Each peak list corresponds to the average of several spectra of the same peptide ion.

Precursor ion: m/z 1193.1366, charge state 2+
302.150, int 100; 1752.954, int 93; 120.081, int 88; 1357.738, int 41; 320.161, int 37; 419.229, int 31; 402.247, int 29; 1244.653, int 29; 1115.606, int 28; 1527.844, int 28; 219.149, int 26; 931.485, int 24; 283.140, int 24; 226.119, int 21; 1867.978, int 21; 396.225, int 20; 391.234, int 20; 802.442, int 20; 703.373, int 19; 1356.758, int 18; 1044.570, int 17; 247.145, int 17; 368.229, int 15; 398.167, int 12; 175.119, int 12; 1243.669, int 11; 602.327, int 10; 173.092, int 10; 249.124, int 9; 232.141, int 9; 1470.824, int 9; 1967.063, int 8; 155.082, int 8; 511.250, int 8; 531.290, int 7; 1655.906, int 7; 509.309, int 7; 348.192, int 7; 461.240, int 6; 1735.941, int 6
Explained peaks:
175.12,y(1)
232.14,y(2)
402.25,y(4)
531.29,y(5)
602.33,y(6)
703.37,y(7)
802.44,y(8)
931.49,y(9)
1044.57,y(10)
1115.61,y(11)
1244.65,y(12)
1357.74,y(13)
1470.82,y(14)
1527.84,y(15)
1655.91,y(16)
1752.95,y(17)
1867.98,y(18)
1967.06,y(19)
173.09,b(2)
320.16,b(3)
419.23,b(4)
155.08,b(2)-H2O
302.15,b(3)-H2O
391.23,a(4)
219.15,FV-CO internal
226.12,PQ internal
247.15,FV internal
249.12,TF internal
283.14,PQG internal
348.19,TFV internal
396.23,PQGI internal
398.17,DPQG internal
461.24,FVVD internal
509.31,PQGII internal
120.08,Imm-F
First choice: ATFVVDPQGIIQ(deam)AIEVTAEGIGR
How sure: secure, 99%
Chemical formula: C106H173N27O35; Matched intensity: 94%; Protein: Alkyl hydroperoxide reductase C (ahpC, P0AE08)

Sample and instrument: Sample organism: Escherichia coli. Fragmentation mode: HCD.